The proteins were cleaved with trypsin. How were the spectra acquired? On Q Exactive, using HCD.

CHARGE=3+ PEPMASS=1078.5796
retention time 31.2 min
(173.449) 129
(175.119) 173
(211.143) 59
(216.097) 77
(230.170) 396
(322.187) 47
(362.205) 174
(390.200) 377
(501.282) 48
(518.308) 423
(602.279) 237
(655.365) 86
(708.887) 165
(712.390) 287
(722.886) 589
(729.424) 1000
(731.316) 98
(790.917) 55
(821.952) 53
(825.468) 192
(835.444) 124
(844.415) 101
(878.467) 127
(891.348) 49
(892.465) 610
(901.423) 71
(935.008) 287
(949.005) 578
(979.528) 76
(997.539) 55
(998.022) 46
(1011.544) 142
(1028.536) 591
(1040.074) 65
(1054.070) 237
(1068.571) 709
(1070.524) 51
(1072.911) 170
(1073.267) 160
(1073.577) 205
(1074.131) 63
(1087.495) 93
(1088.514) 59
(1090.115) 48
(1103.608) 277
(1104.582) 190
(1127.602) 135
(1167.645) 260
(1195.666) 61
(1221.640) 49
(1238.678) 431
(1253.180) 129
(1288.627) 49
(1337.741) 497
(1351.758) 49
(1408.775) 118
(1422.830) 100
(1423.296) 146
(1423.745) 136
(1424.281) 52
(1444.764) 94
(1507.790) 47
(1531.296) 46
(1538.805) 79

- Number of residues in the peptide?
  It has 25 residues.

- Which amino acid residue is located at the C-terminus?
  Arginine (R)

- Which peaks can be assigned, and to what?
  175.119	y1
211.143	internal LP
230.170	intact tag
362.205	a1
390.200	b1
602.279	b3
712.390	y7-NH3
722.886	b8++
729.424	y7
731.316	b4
835.444	b10++
844.415	b5
892.465	b11++
901.423	b6
949.005	b12++
997.539	b13++
1028.536	y10
1054.070	b14++
1072.911	parent-NH3+++
1074.131	y18++
1087.495	b7
1103.608	b15++
1127.602	y11
1195.666	b17++
1253.180	b18++
1337.741	y13
1444.764	b8

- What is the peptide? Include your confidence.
  [TMT6plex]-C[Carbamidomethyl]PDELGWK[TMT6plex]PQNLPIVPSDGPISTVR 99%